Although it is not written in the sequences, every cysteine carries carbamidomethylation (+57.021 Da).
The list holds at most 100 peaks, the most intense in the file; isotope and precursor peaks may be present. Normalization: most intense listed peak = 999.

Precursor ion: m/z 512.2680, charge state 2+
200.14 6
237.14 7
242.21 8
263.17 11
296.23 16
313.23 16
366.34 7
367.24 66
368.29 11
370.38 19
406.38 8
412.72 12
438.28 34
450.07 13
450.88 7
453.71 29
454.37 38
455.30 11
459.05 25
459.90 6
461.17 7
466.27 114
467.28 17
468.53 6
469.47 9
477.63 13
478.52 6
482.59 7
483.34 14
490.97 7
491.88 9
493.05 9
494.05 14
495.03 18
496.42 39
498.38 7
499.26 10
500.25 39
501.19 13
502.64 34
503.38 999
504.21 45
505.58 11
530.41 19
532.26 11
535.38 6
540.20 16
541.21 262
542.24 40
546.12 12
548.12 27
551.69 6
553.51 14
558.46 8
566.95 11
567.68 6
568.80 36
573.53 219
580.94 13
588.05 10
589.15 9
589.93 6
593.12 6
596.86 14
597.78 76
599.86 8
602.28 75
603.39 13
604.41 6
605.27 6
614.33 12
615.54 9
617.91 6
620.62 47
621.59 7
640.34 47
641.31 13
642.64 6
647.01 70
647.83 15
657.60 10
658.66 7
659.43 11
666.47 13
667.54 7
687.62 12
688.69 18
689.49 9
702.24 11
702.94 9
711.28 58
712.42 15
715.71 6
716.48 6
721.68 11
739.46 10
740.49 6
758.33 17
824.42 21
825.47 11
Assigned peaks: y4 at 541.21 | y5 +V at 640.34 | y6 +A at 711.28 | y7 +I at 824.42 | b4-NH3 at 367.24 | b5-NH3 at 466.27 | precursor-H2O^2 at 503.38 | b4-NH3 M+1 at 368.29 | b5-NH3 M+1 at 467.28 | y4 M+1 at 542.24 | y5 M+1 at 641.31 | y6 M+1 at 712.42 | y7 M+1 at 825.47
Peptide candidates:
1. QAIAVSFCK: 99%
PTMs: only the fixed ones
Formula: C45H74N12O13S
Precursor error: -0.4 ppm
Residues whose order the peaks leave open: Q1-A2, S6-K9

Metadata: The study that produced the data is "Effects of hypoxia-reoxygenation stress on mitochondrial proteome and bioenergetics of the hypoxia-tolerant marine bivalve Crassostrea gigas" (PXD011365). The sample analysed here came from Magallana gigas. Proteins were proteolysed with trypsin. Fragments were measured at unit resolution, so match them within 0.5 m/z.